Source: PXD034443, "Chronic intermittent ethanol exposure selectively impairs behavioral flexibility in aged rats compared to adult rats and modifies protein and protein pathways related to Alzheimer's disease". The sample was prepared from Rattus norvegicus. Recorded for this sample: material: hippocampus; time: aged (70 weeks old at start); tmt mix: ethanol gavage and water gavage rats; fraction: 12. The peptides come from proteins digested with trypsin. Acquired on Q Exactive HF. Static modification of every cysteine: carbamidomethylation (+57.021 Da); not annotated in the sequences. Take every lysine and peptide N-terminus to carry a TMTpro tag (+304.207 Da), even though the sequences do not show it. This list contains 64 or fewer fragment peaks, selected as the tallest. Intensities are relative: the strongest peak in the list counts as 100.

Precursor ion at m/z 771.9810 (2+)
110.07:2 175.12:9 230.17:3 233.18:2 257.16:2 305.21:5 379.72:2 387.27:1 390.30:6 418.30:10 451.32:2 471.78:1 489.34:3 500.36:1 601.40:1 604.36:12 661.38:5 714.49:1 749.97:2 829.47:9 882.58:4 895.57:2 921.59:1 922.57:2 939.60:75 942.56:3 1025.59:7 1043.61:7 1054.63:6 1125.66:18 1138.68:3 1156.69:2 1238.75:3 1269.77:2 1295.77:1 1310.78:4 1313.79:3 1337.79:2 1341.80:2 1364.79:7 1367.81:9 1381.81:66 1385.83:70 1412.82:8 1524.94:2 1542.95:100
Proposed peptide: IADGPALTLLVR, near certain
Calculated monoisotopic mass: 1541.9466 Da
Backbone bonds with an ion: 10 of 11
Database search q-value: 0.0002
Source protein: Ubiquitin-protein ligase E3C (Ube3c, D3ZHB7)
Taxon: Rattus norvegicus
Measured neutral mass: 1541.947 Da
Residues whose order the peaks leave open: P5-A6
Peaks accounted for: 175.12 -> y1; 387.27 -> y3; 500.36 -> y4; 601.40 -> y5; 714.49 -> y6; 882.58 -> y8; 939.60 -> y9; 1054.63 -> y10; 1125.66 -> y11; 418.30 -> b1; 489.34 -> b2; 604.36 -> b3; 661.38 -> b4; 829.47 -> b6; 942.56 -> b7; 1043.61 -> b8; 1156.69 -> b9; 1269.77 -> b10; 257.16 -> y2-NH3; 921.59 -> y9-H2O; 922.57 -> y9-NH3; 1025.59 -> b8-H2O; 1138.68 -> b9-H2O; 390.30 -> a1; 1542.95 -> parent; 305.21 -> whole tag